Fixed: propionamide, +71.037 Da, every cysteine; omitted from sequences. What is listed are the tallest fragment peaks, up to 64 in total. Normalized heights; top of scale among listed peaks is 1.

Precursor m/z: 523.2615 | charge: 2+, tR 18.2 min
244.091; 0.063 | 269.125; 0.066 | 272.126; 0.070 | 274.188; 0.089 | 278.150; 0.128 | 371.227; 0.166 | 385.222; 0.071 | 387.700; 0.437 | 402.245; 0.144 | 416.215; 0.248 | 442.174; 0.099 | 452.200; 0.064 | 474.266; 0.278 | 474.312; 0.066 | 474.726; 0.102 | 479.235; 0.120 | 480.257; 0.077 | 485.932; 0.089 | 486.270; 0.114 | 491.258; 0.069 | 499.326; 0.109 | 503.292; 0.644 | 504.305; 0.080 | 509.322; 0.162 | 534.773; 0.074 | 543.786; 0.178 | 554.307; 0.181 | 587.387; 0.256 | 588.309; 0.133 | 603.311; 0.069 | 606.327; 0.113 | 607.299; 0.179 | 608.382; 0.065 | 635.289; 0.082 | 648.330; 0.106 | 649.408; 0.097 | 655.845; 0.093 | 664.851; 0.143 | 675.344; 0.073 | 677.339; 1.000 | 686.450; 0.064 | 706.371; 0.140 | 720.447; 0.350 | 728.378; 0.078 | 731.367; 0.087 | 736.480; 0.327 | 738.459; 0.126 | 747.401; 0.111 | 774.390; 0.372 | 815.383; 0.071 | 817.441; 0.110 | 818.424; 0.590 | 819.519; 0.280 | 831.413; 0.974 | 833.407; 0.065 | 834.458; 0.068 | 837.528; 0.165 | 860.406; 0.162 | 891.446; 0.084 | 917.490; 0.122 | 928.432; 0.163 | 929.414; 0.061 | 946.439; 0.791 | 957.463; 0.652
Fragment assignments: 274.188 is y(2), 402.245 is y(3), 503.292 is y(4), 677.339 is y(5), 774.390 is y(6), 387.700 is y(6)^2+, 831.413 is y(7), 416.215 is y(7)^2+, 946.439 is y(8), 272.126 is b(3), 385.222 is y(3)-NH3, 486.270 is y(4)-NH3, 928.432 is y(8)-H2O, 929.414 is y(8)-NH3
Sequence: VDGPCTQVR [0.99]
Matched intensity: 42%
Source protein: Large ribosomal subunit protein eL14 (RPL14, P50914)
Protein positions: 38-46
Organism: Homo sapiens
Measured neutral mass: 1044.508 Da
Cleavage: one end was not made by the enzyme
Order taken from the database: V8-R9

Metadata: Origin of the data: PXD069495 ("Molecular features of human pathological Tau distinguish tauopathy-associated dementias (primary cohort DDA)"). Source organism: Homo sapiens. Experimental condition: material: cerebral cortex; clinical group: Alzheimer disease; extract: sarkosyl-insoluble fraction. Proteins were proteolysed with trypsin. Spectra from timsTOF Pro.